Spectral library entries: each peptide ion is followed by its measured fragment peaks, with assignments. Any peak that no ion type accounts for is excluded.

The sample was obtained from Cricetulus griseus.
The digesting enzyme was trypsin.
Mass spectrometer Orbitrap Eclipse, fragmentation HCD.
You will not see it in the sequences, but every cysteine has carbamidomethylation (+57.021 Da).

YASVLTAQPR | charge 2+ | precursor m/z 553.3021
MZ: 131.082 int: 881 annotation: internal AS-CO, MZ: 136.075 int: 8124 annotation: imm Y, MZ: 159.076 int: 832 annotation: internal AS, MZ: 159.111 int: 2025 annotation: internal SV-CO, MZ: 175.119 int: 1146 annotation: y1+
MZ: 185.165 int: 2632 annotation: internal VL-CO, MZ: 187.108 int: 788 annotation: internal SV, MZ: 197.128 int: 481 annotation: internal LT-H2O, MZ: 207.112 int: 6435 annotation: a2+, MZ: 213.160 int: 977 annotation: internal VL
MZ: 215.139 int: 762 annotation: internal LT, MZ: 235.107 int: 4575 annotation: b2+, MZ: 255.147 int: 1422 annotation: y2-NH3+, MZ: 272.173 int: 3122 annotation: y2+, MZ: 304.128 int: 2981 annotation: b3-H2O+
MZ: 322.140 int: 2646 annotation: b3+, MZ: 400.230 int: 646 annotation: y3+, MZ: 403.198 int: 1078 annotation: b4-H2O+, MZ: 427.246 int: 592 annotation: y8-H2O++, MZ: 471.266 int: 2169 annotation: y4+
MZ: 572.313 int: 8637 annotation: y5+, MZ: 685.397 int: 9999 annotation: y6+, MZ: 784.462 int: 2666 annotation: y7+, MZ: 853.485 int: 506 annotation: y8-H2O+, MZ: 871.497 int: 8954 annotation: y8+
MZ: 942.536 int: 1767 annotation: y9+
ID confidence: confident, 99%

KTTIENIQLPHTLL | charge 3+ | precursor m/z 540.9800
MZ: 157.097 int: 2873 annotation: b3-H2O++, MZ: 227.176 int: 2090 annotation: y2-H2O+, MZ: 242.149 int: 2029 annotation: y4++, MZ: 357.174 int: 2613 annotation: internal IEN, MZ: 444.285 int: 1611 annotation: b4+
MZ: 483.293 int: 2644 annotation: y4+, MZ: 562.337 int: 4036 annotation: y5-H2O+, MZ: 573.325 int: 2237 annotation: b5+, MZ: 580.342 int: 9797 annotation: y5+, MZ: 670.340 int: 4841 annotation: b6-NH3+
MZ: 687.366 int: 9999 annotation: b6+, MZ: 693.427 int: 5105 annotation: y6+, MZ: 736.409 int: 6868 annotation: b13-H2O++, MZ: 800.453 int: 4205 annotation: b7+, MZ: 804.471 int: 3333 annotation: y7-NH3+
MZ: 821.486 int: 2358 annotation: y7+
ID confidence: confident, 99%